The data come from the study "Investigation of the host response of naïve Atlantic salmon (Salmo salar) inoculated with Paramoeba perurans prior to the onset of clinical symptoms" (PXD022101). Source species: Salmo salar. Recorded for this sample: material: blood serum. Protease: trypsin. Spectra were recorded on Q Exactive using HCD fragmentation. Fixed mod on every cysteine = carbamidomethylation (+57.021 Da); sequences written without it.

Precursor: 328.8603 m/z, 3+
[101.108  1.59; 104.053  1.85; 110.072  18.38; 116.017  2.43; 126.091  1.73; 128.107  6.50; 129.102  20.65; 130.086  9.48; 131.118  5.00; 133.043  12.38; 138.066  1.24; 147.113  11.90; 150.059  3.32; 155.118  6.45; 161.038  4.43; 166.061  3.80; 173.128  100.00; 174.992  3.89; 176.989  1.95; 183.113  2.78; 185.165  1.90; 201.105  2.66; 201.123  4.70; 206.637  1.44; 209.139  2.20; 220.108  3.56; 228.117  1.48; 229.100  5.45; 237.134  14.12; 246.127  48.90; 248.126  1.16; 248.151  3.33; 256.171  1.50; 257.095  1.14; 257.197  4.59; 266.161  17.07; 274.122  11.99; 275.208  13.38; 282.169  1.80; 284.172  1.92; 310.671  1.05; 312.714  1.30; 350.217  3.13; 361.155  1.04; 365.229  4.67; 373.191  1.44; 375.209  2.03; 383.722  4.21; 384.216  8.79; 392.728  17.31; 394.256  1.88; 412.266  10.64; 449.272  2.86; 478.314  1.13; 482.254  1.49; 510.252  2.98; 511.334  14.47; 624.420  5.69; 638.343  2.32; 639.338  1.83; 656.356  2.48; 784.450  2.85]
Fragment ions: y1 at 147.11; y2 at 275.21; y3 at 412.27; y3++ at 206.64; y4 at 511.33; y4++ at 256.17; y5 at 624.42; y5++ at 312.71; y6 at 784.45; y6++ at 392.73; y7++ at 449.27; b2 at 201.12; b3 at 361.16; y1-H2O at 129.10; y1-NH3 at 130.09; y2-H2O at 257.20; y3-H2O at 394.26; y6-NH3++ at 384.22; b2-H2O at 183.11; a2 at 173.13; internal VH-CO at 209.14; internal VH at 237.13; internal LC-CO at 246.13; internal HK at 266.16; internal LC at 274.12; internal IVH at 350.22; internal VHK at 365.23; internal CIV at 373.19; internal IVHK at 478.31; internal CIVH at 510.25; imm(K) at 101.11; imm(H) at 110.07; imm(C(cam)) at 133.04
Peptide call: SLCIVHKK, almost certain, 99%
Modified residues: only the fixed ones | Chemical formula: C43H77N13O11S | Theoretical neutral mass: 983.5586 Da | Matched intensity: 82% | Order not shown by the fragments: none